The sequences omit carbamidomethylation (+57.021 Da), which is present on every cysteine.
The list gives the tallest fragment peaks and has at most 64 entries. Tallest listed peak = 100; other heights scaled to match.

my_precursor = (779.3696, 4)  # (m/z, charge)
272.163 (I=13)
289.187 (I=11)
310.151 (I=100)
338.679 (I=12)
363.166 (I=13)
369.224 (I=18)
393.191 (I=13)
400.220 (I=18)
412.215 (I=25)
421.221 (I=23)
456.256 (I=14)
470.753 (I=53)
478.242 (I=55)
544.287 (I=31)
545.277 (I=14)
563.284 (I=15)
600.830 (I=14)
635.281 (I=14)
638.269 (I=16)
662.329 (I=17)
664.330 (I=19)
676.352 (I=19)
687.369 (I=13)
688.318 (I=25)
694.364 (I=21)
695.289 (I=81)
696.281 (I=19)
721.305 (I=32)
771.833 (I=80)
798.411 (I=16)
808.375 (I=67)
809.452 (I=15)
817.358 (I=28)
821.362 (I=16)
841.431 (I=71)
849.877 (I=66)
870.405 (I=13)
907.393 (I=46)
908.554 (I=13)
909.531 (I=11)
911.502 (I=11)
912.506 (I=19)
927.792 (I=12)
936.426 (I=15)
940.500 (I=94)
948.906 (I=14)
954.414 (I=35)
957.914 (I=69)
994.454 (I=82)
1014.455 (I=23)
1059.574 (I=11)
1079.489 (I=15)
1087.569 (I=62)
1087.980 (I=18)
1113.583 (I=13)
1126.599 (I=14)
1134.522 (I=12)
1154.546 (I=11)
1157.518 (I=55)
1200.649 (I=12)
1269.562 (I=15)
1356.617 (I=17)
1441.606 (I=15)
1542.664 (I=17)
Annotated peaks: 338.679 -> b6-H2O^2+, 393.191 -> y3, 412.215 -> b7-H2O^2+, 421.221 -> b7^2+, 470.753 -> b8^2+, 544.287 -> b9^2+, 600.830 -> b10^2+, 635.281 -> y11^2+, 676.352 -> b6-H2O, 688.318 -> y6, 694.364 -> b6, 721.305 -> y13^2+, 771.833 -> y14^2+, 817.358 -> y7, 821.362 -> y15^2+, 841.431 -> b7, 849.877 -> y16^2+, 907.393 -> y17^2+, 912.506 -> a8, 940.500 -> b8, 948.906 -> y18-H2O^2+, 954.414 -> y8, 957.914 -> y18^2+, 1014.455 -> y19^2+, 1059.574 -> a9, 1079.489 -> y20-NH3^2+, 1087.569 -> b9, 1087.980 -> y20^2+, 1154.546 -> y10, 1200.649 -> b10, 1269.562 -> y11, 1441.606 -> y13, 1542.664 -> y14
Plausible peptides:
* RHAELSFVFLTDGVTGN[Deamidated]DSLHESAHSMR, high, 99%
Elemental formula: C133H204N40O45S
Precursor error: -4.2 ppm
Intensity explained: 56%
Bond coverage: 16 of 27
Protein: Collagen alpha-2(VI) chain (COL6A2, P12110)
Residues: 938-965
Species: Homo sapiens
Residues whose order the peaks leave open: R1-S6, G16-N17, S19-L20, S23-H25, S26-R28

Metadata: The biological source of the sample is Homo sapiens. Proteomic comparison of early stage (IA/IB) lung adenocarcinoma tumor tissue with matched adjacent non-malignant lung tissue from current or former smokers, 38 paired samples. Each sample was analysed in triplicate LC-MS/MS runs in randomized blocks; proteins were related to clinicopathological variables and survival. Experimental condition: material: lung tissue; clinical group: adjacent non-malignant lung tissue; method: nanoLC-MS/MS, Q Exactive Plus, data-dependent, label-free. Peptides were produced with trypsin as the protease. The data were collected using HCD fragmentation.